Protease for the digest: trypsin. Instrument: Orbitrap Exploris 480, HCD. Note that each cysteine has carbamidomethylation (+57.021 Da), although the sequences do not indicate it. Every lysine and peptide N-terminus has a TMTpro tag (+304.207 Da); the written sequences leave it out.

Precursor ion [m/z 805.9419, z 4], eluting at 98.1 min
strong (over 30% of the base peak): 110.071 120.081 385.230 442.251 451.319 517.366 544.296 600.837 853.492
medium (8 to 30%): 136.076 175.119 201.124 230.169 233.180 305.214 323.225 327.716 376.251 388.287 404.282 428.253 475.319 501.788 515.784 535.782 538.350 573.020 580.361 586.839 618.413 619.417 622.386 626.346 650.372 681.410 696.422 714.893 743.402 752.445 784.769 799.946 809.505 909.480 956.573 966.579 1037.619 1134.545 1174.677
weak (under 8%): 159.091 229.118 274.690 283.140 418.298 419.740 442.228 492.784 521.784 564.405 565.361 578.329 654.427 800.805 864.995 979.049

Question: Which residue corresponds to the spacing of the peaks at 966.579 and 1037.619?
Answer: For a gap of 71.040, the match is alanine (A), with residue mass 71.037.

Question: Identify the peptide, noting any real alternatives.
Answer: VIHDNFGIVEGLM(+15.99)TTVHAITATQ(+0.98)K
Match probability: 99%
Other contenders: n/a

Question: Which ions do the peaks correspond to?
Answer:
- 451.319: y1
- 580.361: y2
- 681.410: y3
- 752.445: y4
- 853.492: y5
- 966.579: y6
- 1037.619: y7
- 1174.677: y8
- 404.282: b1
- 517.366: b2
- 654.427: b3
- 327.716: b3++
- 385.230: b4++
- 442.251: b5++
- 515.784: b6++
- 544.296: b7++
- 600.837: b8++
- 650.372: b9++
- 714.893: b10++
- 743.402: b11++
- 799.946: b12++
- 535.782: b7-NH3++
- 201.124: internal-TV
- 229.118: internal-VE
- 110.071: Imm-H
- 120.081: Imm-F
- 305.214: intact tag

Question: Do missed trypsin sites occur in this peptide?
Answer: No site was missed.

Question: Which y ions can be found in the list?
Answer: y1, y2, y3, y4, y5, y6, y7 and y8.